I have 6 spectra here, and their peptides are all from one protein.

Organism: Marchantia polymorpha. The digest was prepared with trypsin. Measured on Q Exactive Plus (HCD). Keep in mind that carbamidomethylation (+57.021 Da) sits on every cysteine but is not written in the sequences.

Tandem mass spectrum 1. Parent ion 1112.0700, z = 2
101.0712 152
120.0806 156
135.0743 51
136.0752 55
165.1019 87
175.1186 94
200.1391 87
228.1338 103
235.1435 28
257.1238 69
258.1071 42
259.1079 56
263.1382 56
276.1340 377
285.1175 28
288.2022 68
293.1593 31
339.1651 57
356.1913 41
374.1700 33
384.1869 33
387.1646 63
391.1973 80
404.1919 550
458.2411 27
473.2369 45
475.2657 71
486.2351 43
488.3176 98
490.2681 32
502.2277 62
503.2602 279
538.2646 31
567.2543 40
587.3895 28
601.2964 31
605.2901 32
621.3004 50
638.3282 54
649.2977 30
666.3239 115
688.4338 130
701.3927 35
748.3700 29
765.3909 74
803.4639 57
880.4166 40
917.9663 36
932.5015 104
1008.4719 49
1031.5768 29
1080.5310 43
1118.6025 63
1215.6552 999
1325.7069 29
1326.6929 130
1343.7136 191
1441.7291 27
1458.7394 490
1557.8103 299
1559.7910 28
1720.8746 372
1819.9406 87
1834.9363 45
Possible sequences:
1. FQQVYVDQPSVEDTVSILR	0.99
Peak assignments: immonium Q (101.0712), immonium F (120.0806), immonium Y (136.0752), y(1) (175.1186), int(QV-28) (200.1391), int(QV) (228.1338), int(VY-28) (235.1435), int(QQ) (257.1238), b(2)-17 (259.1079), int(VY) (263.1382), b(2) (276.1340), y(2) (288.2022), int(QQV) (356.1913), b(3)-17 (387.1646), int(QVY) (391.1973), b(3) (404.1919), a(4) (475.2657), b(4)-17 (486.2351), y(4) (488.3176), int(QVYV) (490.2681), b(4) (503.2602), y(5) (587.3895), a(5) (638.3282), b(5)-17 (649.2977), b(5) (666.3239), y(6) (688.4338), b(6)-17 (748.3700), b(6) (765.3909), y(7) (803.4639), b(7) (880.4166), y(8) (932.5015), b(8) (1008.4719), y(9) (1031.5768), y(10) (1118.6025), y(11) (1215.6552), y(12)-18 (1325.7069), y(12)-17 (1326.6929), y(12) (1343.7136), y(13) (1458.7394), y(14) (1557.8103), y(15) (1720.8746), y(16) (1819.9406)

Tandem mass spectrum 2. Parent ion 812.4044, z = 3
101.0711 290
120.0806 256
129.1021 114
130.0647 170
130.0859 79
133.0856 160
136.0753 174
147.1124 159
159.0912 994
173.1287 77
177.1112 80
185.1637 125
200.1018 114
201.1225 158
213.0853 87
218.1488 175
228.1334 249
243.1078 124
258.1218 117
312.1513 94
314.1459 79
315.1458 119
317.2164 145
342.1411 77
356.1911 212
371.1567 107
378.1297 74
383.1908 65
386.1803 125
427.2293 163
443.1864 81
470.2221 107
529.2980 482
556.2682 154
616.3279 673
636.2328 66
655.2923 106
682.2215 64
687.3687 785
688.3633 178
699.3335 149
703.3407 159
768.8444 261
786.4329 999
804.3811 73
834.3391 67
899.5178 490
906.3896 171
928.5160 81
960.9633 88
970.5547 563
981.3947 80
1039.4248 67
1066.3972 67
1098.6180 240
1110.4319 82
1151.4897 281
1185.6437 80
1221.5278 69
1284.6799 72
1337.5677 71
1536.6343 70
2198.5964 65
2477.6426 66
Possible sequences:
1. INQAEFTEM[+15.9949]AWQAIVASPDVAK	0.99
Peak assignments: immonium Q (101.0711), immonium F (120.0806), y(1)-18 (129.1021), y(1)-17 (130.0859), y(1) (147.1124), immonium W (159.0912), int(QA) (200.1018), y(2)-17 (201.1225), int(PD) (213.0853), y(2) (218.1488), b(2) (228.1334), int(NQ) (243.1078), int(AW) (258.1218), int(NQA) (314.1459), int(WQ) (315.1458), y(3) (317.2164), b(3) (356.1911), int(ASPD) (371.1567), int(TEM[+15.9949]) (378.1297), int(PDVA) (383.1908), int(AWQ) (386.1803), b(4) (427.2293), int(NQAE) (443.1864), y(5) (529.2980), b(5) (556.2682), y(6) (616.3279), y(7) (687.3687), b(6) (703.3407), y(8) (786.4329), b(7) (804.3811), y(9) (899.5178), y(10) (970.5547), y(11) (1098.6180), b(10) (1151.4897), y(12) (1284.6799), b(11) (1337.5677)

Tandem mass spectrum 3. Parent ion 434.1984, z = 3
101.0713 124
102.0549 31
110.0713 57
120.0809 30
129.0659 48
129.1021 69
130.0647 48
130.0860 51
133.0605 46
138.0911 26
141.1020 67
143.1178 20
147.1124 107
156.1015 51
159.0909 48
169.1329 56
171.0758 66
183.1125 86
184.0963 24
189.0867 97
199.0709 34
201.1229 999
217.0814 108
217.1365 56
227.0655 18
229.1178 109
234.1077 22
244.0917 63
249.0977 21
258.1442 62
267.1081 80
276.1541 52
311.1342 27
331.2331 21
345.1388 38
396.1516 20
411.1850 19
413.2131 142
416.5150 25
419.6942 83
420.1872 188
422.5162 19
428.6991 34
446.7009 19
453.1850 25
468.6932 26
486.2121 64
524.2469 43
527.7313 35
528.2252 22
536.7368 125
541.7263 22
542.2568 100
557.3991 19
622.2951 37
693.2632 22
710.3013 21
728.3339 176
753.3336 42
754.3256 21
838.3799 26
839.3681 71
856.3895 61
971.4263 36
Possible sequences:
1. DLTDQWEHEK	0.99
Peak assignments: immonium Q (101.0713), immonium E (102.0549), immonium H (110.0713), y(1)-18 (129.1021), y(1)-17 (130.0860), y(1) (147.1124), immonium W (159.0909), int(TD-28) (189.0867), int(TD-18) (199.0709), a(2) (201.1229), int(TD) (217.0814), b(2) (229.1178), int(DQ) (244.0917), int(EH-18) (249.0977), y(2)-18 (258.1442), int(EH) (267.1081), y(2) (276.1541), int(TDQ) (345.1388), int(EHE) (396.1516), y(3) (413.2131), y(6)-18^2+ (419.6942), y(6)-17^2+ (420.1872), y(6)^2+ (428.6991), int(WEH) (453.1850), y(7)^2+ (486.2121), y(4)-18 (524.2469), y(8)-18^2+ (527.7313), y(8)-17^2+ (528.2252), y(8)^2+ (536.7368), y(4) (542.2568), y(5) (728.3339), y(6)-18 (838.3799), y(6)-17 (839.3681), y(6) (856.3895), y(7) (971.4263)

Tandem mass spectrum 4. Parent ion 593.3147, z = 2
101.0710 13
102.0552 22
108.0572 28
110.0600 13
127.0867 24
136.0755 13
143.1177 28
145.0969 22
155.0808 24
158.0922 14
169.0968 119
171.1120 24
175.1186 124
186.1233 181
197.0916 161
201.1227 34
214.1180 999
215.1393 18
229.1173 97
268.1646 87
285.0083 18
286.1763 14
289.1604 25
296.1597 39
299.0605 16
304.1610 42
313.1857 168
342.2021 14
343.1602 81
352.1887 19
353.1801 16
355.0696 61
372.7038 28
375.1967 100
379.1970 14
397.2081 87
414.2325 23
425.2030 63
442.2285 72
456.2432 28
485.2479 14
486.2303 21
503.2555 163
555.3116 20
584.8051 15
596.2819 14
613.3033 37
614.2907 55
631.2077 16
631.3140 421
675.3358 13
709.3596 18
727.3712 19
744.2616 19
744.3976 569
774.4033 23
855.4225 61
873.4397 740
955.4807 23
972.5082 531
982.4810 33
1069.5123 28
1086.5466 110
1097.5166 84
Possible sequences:
1. VNVEIQQAER	0.99
Peak assignments: immonium Q (101.0710), immonium E (102.0552), y(1)-17 (158.0922), y(1) (175.1186), a(2) (186.1233), b(2)-17 (197.0916), int(VE-28) (201.1227), b(2) (214.1180), int(VE) (229.1173), b(3)-17 (296.1597), y(2) (304.1610), b(3) (313.1857), int(VEI) (342.2021), int(NVE) (343.1602), y(6)^2+ (372.7038), y(3) (375.1967), a(4) (414.2325), b(4)-17 (425.2030), b(4) (442.2285), int(NVEI) (456.2432), y(4)-18 (485.2479), y(4)-17 (486.2303), y(4) (503.2555), b(5) (555.3116), parent-17^2+ (584.8051), y(5)-18 (613.3033), y(5)-17 (614.2907), y(5) (631.3140), y(6)-17 (727.3712), y(6) (744.3976), y(7)-18 (855.4225), y(7) (873.4397), y(8)-17 (955.4807), y(8) (972.5082), y(9) (1086.5466)

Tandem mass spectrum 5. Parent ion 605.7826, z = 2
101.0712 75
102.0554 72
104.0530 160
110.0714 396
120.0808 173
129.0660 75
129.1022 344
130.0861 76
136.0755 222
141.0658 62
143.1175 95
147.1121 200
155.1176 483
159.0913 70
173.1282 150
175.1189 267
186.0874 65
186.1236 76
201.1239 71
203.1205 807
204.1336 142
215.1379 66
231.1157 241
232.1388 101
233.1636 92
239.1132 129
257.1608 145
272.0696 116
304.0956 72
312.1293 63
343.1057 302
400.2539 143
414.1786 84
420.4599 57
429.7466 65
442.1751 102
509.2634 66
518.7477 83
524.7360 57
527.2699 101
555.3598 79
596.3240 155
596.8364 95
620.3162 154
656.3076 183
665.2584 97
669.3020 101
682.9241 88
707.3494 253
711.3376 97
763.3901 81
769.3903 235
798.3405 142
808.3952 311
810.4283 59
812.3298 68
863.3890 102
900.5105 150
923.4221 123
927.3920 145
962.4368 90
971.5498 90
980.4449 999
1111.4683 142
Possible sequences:
1. VMGDTSGSMLGR	0.99
Peak assignments: immonium M (104.0530), y(1) (175.1189), a(2) (203.1205), b(2) (231.1157), y(2) (232.1388), int(MGD) (304.0956), y(6) (620.3162), y(7) (707.3494), y(8) (808.3952), y(9) (923.4221), y(10)-18 (962.4368), y(10) (980.4449)

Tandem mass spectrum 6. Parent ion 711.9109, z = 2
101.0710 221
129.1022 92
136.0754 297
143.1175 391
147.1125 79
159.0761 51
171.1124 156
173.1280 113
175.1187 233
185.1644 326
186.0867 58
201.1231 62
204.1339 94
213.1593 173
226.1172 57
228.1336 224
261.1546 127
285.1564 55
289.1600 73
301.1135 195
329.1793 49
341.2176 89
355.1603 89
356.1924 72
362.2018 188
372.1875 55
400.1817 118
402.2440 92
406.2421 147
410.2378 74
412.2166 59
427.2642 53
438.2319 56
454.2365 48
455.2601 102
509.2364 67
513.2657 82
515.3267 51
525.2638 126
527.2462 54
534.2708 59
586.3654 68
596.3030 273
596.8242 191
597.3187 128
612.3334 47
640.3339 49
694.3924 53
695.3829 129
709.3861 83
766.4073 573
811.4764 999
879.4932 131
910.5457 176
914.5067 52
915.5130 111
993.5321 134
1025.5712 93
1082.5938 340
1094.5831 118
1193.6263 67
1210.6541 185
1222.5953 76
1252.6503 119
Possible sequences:
1. IVQGDVPQALINR	0.90
Peak assignments: immonium Q (101.0710), y(1) (175.1187), a(2) (185.1644), int(QG) (186.0867), b(2) (213.1593), int(PQ) (226.1172), int(VQ) (228.1336), int(VQG) (285.1564), y(2) (289.1600), int(QGD) (301.1135), b(3) (341.2176), int(VQGD) (400.1817), y(3) (402.2440), y(7)^2+ (406.2421), int(PQAL) (410.2378), b(5) (513.2657), y(4) (515.3267), y(5) (586.3654), y(11)-18^2+ (596.8242), y(11)-17^2+ (597.3187), b(6) (612.3334), b(7) (709.3861), y(7) (811.4764), y(8) (910.5457), y(9) (1025.5712), y(10) (1082.5938), y(11)-17 (1193.6263), y(11) (1210.6541)

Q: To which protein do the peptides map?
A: Clp R domain-containing protein (AXG93_2528s1600, A0A176WPN8).

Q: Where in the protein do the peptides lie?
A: INQAEFTEMAWQAIVASPDVAK (107-128), VMGDTSGSMLGR (180-191), IVQGDVPQALINR (329-341), FQQVYVDQPSVEDTVSILR (439-457), DLTDQWEHEK (563-572), VNVEIQQAER (588-597).

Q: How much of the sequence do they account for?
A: 86 of 1006 residues (9%).